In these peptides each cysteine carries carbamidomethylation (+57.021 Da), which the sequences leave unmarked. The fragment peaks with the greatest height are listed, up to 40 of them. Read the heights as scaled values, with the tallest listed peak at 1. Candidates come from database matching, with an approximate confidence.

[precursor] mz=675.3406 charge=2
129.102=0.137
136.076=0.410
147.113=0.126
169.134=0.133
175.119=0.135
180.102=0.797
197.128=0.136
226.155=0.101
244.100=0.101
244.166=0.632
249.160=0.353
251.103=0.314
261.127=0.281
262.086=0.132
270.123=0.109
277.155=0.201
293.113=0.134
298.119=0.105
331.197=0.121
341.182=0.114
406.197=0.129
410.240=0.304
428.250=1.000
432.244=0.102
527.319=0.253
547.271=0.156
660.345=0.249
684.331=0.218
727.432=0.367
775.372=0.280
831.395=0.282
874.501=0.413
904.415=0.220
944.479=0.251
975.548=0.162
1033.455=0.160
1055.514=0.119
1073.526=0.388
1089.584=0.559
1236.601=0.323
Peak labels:
y1 +K 147.113
y4 +LGD 432.244
y5 +D 547.271
y6 +H 684.331
y7 +F 831.395
y8 +L 944.479
y9 +E 1073.526
b2 +IY 277.155
b3 +E 406.197
y1-H2O 129.102
y9-H2O 1055.514
a2 249.160
imm(Y) 136.076
Candidates, best first:
1) IYELFHDLGDK (prob. 99%)
Modified residues: none
Calculated mass: 1348.6663 Da
Precursor mass error: +0.2 ppm
Bonds covered: 7 of 10
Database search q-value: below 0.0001
From protein: Adenylate kinase 8 (g.17933, A0A1B6FAH0)
Protein positions: 25-35
Neutral mass: 1348.667 Da
Probably mixed in: IM(+15.99)NTFSIVPSPK, charge 2, m/z 675.36; its peaks: y2 244.166, b2 261.127, y3 331.197, y4 428.250, y5 527.319, y7 727.432, y8 874.501, y9 975.548

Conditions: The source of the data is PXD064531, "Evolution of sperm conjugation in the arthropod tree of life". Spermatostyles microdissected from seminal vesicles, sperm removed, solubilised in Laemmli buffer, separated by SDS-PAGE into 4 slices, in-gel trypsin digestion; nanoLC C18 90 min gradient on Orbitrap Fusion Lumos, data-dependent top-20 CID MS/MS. Recorded for this sample: organism: Cuerna striata; material: spermatostyles (pooled from several males); extract: SDS-PAGE gel slice, in-gel tryptic digest; fraction: gel slice 2. Digested with trypsin. The data come from Orbitrap Fusion Lumos.